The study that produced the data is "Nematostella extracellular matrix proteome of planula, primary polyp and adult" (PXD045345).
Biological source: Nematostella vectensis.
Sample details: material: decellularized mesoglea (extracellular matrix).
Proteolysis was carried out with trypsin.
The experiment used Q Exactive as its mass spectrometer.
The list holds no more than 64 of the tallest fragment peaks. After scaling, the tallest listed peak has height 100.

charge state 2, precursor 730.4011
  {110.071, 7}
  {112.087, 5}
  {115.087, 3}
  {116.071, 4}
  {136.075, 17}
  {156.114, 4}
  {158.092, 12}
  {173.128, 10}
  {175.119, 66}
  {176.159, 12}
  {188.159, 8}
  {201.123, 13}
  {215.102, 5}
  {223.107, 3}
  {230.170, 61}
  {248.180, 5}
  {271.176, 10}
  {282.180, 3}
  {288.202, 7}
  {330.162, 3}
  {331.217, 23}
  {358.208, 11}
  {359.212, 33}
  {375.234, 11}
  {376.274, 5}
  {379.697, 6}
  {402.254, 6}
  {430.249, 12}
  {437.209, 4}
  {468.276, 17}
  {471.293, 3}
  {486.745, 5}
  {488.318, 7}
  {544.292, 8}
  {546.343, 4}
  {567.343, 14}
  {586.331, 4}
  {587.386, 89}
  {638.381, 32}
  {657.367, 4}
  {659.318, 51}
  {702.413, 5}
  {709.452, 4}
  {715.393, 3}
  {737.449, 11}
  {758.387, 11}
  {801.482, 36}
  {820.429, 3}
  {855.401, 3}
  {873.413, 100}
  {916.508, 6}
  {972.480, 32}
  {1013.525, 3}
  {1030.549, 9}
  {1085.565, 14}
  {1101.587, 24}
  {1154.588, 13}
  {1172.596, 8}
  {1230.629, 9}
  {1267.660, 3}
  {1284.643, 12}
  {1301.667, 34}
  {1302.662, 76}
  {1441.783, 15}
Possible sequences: {"(tmt)-EANDVDVLSIR": "high"}
Elemental formula: C59[13C]4H107N16[15N]O22
Monoisotopic mass: 1458.7881 Da
Precursor error: -0.3 ppm
Explained intensity: 68%
Bond coverage: 10 of 10
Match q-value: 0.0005
Observed mass: 1458.788 Da
Explained peaks: 873.413 is b6; 587.386 is y5; 175.119 is y1; 230.170 is whole tag; 659.318 is b4; 801.482 is y7; 359.212 is b1; 972.480 is b7; 1101.587 is y10; 331.217 is a1; 1085.565 is b8; 1154.588 is b9-H2O; 201.123 is int. LS; 430.249 is b2; 158.092 is y1-NH3; 358.208 is y3-NH3; 758.387 is b5; 375.234 is y3; 173.128 is int. LS-CO; 271.176 is y2-NH3; 1030.549 is y9; 544.292 is b3; 1172.596 is b9; 488.318 is y4; 288.202 is y2; 402.254 is a2; 916.508 is y8; 112.087 is immonium R-NH3; 702.413 is y6; 215.102 is int. DV; 855.401 is b6-H2O; 471.293 is y4-NH3; 1267.660 is b10-H2O; 1013.525 is y9-NH3